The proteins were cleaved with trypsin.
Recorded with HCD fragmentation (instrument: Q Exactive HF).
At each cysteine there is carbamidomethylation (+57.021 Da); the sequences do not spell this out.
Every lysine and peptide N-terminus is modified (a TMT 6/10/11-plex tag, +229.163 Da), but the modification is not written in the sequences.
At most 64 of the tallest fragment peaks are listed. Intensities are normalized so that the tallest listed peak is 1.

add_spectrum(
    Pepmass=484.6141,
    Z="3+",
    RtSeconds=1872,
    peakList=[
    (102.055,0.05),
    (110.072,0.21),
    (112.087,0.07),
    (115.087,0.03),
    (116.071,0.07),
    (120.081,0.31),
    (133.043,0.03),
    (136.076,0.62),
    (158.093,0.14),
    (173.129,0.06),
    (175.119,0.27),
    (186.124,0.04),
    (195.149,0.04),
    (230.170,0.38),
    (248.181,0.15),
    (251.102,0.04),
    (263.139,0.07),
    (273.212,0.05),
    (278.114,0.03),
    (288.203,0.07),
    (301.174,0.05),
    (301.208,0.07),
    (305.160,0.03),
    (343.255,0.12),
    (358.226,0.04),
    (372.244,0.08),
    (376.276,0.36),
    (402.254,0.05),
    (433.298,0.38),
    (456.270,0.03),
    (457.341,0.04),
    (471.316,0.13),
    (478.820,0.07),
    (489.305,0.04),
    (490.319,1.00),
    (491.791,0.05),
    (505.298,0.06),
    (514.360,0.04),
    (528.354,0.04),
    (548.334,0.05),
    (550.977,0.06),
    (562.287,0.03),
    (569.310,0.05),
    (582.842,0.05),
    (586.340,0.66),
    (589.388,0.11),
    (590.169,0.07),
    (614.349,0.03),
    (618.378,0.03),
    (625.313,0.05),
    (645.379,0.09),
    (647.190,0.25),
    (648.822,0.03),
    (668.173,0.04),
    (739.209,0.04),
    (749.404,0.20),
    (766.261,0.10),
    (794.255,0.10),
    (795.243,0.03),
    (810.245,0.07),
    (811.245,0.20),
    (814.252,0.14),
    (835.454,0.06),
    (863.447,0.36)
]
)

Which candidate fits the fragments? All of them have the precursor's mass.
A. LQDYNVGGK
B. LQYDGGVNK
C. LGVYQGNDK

Candidate A.

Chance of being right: 99%
Fragment ions: 490.319 -> y3, 586.340 -> b3, 136.076 -> imm. Y, 230.170 -> cleaved tag, 433.298 -> y2, 376.276 -> y1, 863.447 -> b5, 749.404 -> b4, 471.316 -> b2, 343.255 -> b1, 589.388 -> y4, 835.454 -> a5, 569.310 -> b3-NH3, 278.114 -> internal YN